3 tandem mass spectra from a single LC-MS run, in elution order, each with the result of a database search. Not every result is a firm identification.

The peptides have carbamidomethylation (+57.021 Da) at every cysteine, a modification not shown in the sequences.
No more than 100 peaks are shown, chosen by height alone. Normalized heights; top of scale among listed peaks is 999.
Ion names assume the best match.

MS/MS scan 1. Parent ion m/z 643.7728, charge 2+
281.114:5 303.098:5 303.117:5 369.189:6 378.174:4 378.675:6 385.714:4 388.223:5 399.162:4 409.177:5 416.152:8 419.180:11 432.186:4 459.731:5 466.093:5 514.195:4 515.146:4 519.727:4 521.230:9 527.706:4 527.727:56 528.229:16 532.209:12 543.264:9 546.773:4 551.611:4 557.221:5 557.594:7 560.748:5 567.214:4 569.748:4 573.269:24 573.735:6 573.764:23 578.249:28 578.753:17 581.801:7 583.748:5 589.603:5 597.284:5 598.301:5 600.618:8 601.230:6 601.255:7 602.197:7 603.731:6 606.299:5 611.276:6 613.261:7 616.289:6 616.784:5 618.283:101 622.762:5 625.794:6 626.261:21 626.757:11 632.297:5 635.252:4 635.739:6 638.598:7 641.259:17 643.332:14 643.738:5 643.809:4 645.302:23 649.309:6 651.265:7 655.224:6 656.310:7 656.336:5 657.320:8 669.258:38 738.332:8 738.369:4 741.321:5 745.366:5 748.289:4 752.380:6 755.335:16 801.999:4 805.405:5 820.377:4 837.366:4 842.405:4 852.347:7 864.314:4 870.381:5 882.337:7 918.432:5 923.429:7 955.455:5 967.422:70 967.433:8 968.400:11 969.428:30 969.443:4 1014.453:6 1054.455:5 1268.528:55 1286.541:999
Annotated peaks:
m/z 521.230: y5
m/z 618.283: y6
m/z 755.335: y7
m/z 378.174: y7 2+
m/z 870.381: y8
m/z 967.422: y9
m/z 1054.455: y10
m/z 527.727: y10 2+
m/z 578.249: y11 2+
m/z 532.209: b5
m/z 669.258: b6
m/z 601.255: y6-NH3
m/z 852.347: y8-H2O
m/z 569.748: y11-NH3 2+
m/z 399.162: b4-H2O
m/z 514.195: b5-H2O
m/z 748.289: b7-H2O
m/z 635.252: precursor-NH3 2+
m/z 1286.541: precursor
m/z 528.229: y10 2+ isotope
m/z 578.753: y11 2+ isotope
Proposed peptide: MTSPDHPSGSDR (prob. 90%)
Precursor error: -3.6 ppm; Explained intensity: 70%; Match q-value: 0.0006; Source protein: 3-deoxy-manno-octulosonate cytidylyltransferase (kdsB, B2ULW9); Position in protein: 74-85

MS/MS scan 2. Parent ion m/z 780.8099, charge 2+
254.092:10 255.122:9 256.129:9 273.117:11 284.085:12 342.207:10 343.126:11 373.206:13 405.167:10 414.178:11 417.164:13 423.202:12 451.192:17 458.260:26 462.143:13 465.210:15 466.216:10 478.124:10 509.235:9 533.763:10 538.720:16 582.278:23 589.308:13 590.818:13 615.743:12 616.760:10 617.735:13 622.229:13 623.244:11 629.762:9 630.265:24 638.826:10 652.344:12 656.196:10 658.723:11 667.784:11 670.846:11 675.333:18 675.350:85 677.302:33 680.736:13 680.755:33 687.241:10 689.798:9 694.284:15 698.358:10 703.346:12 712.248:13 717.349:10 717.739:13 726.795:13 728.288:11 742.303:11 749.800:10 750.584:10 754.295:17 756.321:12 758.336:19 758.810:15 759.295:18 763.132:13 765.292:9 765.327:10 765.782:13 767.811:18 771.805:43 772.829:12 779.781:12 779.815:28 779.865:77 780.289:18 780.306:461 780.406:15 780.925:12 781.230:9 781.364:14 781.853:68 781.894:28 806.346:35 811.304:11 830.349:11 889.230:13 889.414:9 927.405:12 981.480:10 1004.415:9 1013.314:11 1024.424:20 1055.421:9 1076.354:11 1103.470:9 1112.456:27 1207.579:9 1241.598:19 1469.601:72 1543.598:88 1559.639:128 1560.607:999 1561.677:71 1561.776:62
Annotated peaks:
m/z 677.302: y5
m/z 806.346: y6
m/z 1024.424: y8
m/z 629.762: y10 2+
m/z 694.284: y11 2+
m/z 284.085: b3-H2O
m/z 771.805: precursor-NH3 2+
m/z 780.306: precursor 2+
m/z 630.265: y10 2+ isotope
Proposed peptide: N(+0.98)GEFSSMEDICNR selected as M+1 (prob. 45%); or another sequence or form (prob. 55%)

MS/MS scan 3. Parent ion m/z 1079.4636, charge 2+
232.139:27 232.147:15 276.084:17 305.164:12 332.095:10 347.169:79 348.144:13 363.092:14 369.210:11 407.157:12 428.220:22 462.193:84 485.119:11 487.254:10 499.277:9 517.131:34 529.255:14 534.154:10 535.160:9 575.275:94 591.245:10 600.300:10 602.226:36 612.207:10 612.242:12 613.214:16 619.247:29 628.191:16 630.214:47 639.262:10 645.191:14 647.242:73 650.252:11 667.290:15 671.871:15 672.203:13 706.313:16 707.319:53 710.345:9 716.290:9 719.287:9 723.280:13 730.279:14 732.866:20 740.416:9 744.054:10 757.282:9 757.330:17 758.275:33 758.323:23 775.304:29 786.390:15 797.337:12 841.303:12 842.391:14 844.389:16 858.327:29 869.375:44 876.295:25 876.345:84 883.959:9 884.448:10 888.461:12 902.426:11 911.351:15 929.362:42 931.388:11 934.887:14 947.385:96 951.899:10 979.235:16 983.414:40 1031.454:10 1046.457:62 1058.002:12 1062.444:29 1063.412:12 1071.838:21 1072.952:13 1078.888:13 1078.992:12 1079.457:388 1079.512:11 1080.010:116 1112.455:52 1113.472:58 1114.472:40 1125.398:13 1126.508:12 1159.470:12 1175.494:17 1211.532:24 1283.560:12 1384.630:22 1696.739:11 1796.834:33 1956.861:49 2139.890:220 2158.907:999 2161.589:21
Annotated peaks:
m/z 232.139: y2
m/z 347.169: y3
m/z 462.193: y4
m/z 575.275: y5
m/z 706.313: y6
m/z 869.375: y7
m/z 983.414: y8
m/z 1112.455: y9
m/z 1211.532: y10
m/z 363.092: b3
m/z 534.154: b5
m/z 647.242: b6
m/z 775.304: b7
m/z 876.345: b8
m/z 947.385: b9
m/z 1046.457: b10
m/z 1175.494: b11
m/z 1696.739: b15
m/z 517.131: b5-NH3
m/z 630.214: b6-NH3
m/z 757.282: b7-H2O
m/z 758.275: b7-NH3
m/z 858.327: b8-H2O
m/z 929.362: b9-H2O
m/z 619.247: a6
m/z 1079.457: precursor 2+
m/z 407.157: internal ENY
Proposed peptide: SDCNGLQTAVENYMLDN(+0.98)GR (prob. 98%)
Precursor error: +1.1 ppm; Explained intensity: 37%; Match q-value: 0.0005; Source protein: Prepilin-type N-terminal cleavage/methylation domain-containing protein (Amuc_0745, B2UQ46); Position in protein: 50-68

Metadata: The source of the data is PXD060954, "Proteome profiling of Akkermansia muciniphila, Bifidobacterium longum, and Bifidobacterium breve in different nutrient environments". The sample was obtained from Akkermansia muciniphila ATCC BAA-835. The study asks how glycans shape growth and protein expression of Akkermansia muciniphila, Bifidobacterium breve and Bifidobacterium longum in monoculture and pairwise co-culture. Cultures were grown anaerobically for 24 h in BHI base medium alone or with glucose + N-acetylglucosamine, mucin or arabinoxylan, with three biological replicates each, and analysed by label-free proteomics. Sample conditions: strain: ATCC BAA-835; treatment: monoculture; medium: BHI base medium; material: cell pellet; time: 24 h. Proteins were digested with trypsin. The instrument used was timsTOF Pro.